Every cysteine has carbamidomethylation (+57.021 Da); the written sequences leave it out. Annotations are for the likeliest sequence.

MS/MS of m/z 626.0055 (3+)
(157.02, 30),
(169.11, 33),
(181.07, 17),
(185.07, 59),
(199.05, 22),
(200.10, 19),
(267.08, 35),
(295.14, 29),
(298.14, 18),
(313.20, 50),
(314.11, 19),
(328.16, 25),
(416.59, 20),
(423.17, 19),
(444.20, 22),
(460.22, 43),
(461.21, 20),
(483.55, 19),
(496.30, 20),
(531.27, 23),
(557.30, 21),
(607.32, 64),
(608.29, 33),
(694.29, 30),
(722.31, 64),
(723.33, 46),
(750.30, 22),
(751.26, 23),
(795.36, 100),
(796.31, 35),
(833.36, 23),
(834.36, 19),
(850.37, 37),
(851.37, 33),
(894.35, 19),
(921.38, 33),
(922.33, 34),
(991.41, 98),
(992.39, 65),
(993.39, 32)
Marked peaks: 157.02 -> a2 or b3 2+, 185.07 -> y1 or b2, 295.14 -> b3-H2O, 313.20 -> b3, 444.20 -> b4, 496.30 -> y8 2+, 531.27 -> y4, 557.30 -> b5, 694.29 -> y5, 795.36 -> y6, 796.31 -> y6 M+1, 894.35 -> y7, 991.41 -> y8, 992.39 -> y8 M+1
Putative peptide: ALQMLLSQPVTYQAFR[Label:13C(6)15N(4)]
Confidence: very strong
Lower-ranked matches: none
Modified residues: a heavy SILAC label on R16 | Elemental formula: C79[13C]6H136N18[15N]4O23S | Precursor mass error: -0.3 ppm | Protein's organism: Homo sapiens

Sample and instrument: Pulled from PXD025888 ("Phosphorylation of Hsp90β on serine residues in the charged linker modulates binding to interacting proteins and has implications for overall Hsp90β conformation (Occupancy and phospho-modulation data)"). The sample was taken from Homo sapiens. The instrument was Orbitrap Fusion. Fragment masses are of low resolution, good to about 0.5 m/z.